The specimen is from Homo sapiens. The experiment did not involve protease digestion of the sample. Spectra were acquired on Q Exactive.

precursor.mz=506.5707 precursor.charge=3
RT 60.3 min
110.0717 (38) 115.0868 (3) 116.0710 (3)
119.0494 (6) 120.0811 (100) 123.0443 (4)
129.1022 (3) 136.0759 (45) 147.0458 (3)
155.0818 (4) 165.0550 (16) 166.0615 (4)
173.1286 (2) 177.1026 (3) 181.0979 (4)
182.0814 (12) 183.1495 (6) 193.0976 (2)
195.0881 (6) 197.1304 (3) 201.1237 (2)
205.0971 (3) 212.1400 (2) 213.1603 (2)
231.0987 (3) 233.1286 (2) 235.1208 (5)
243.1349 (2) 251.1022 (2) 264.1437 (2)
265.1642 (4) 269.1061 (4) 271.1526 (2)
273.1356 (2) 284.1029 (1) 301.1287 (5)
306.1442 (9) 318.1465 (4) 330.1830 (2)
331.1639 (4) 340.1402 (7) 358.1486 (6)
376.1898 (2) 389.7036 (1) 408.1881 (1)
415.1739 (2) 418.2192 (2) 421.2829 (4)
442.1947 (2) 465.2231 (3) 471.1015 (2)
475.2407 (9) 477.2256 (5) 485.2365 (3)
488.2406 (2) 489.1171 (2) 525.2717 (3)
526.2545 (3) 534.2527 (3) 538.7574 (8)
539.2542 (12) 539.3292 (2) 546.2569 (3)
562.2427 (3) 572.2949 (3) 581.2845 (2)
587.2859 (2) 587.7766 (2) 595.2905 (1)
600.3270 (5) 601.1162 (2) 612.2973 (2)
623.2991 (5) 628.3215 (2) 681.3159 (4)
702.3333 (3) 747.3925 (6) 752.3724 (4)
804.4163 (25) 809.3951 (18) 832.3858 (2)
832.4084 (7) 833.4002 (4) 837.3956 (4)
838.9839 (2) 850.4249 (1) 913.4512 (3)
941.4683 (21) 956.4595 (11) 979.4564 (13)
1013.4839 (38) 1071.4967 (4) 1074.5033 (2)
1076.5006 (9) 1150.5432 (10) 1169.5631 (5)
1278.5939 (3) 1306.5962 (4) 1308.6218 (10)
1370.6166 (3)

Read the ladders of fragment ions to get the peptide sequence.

The precursor m/z of 506.5707 at charge 3+ translates to a neutral mass of 1516.690 Da.

The y-ion series, read from the C-terminus, with a start of 19.018 (water plus a proton):
y1 182.0814: +163.0636 = Y
y3 442.1947: +260.1133 = a gap that may be L/I + M(+15.99), or P + Y (this step gives no order)
y4 539.2542: +97.0595 = P
y6 752.3724: +213.1182 = a gap that may be G + R, or N + V (this step gives no order)
y7 809.3951: +57.0227 = G
y8 956.4595: +147.0644 = F
y9 1013.4839: +57.0244 = G
y10 1150.5432: +137.0593 = H
y12 1370.6166: +220.0734 = a gap that may be G + Y (this step gives no order)
Remaining mass between the last y ion and MH+: 147.08 = F

b series, read from the N-terminus, beginning at a proton (1.007):
b2 205.0971: +204.0898 = a gap that may be F + G (this step gives no order)
b ion 562.2427: +357.1456 = residues not identified by this step
b ion 979.4564: +417.2137 = residues not identified by this step
b ion 1076.5006: +97.0442 = P
Remainder from the last b ion to MH+ minus water: 423.19 = residues not identified by this step

The complement of y 1370.6166 lies 57.01 from b 205.0971: G
The complement of y 1150.5432 lies 163.06 from b 205.0971: Y

From these steps alone: FGYHGFG[gap 213.1182]P[gap 260.1133]Y.

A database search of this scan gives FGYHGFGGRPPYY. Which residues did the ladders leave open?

213.1182 Da is GR, whose residues add up to 213.123.
260.1133 Da is PY, whose residues add up to 260.116.
The peptide's calculated mass is 1516.689 Da.

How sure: almost certain, 99%
Identified fragments: imm. F at 120.0811, imm. Y at 136.0759, imm. H at 110.0717, y9 at 1013.4839, y7 at 809.3951, b9 at 979.4564, y4 at 539.2542, y1 at 182.0814, y8 at 956.4595, y10 at 1150.5432, b10 at 1076.5006, b10(2+) at 538.7574, internal GYH at 358.1486, internal HG at 195.0881, internal YH at 301.1287, y6 at 752.3724, b2 at 205.0971, a2 at 177.1026, b5 at 562.2427, y12 at 1370.6166, internal GYHG at 415.1739, internal YH-CO at 273.1356, b11(2+) at 587.2859, internal FGGR at 418.2192, internal GGR at 271.1526, y3 at 442.1947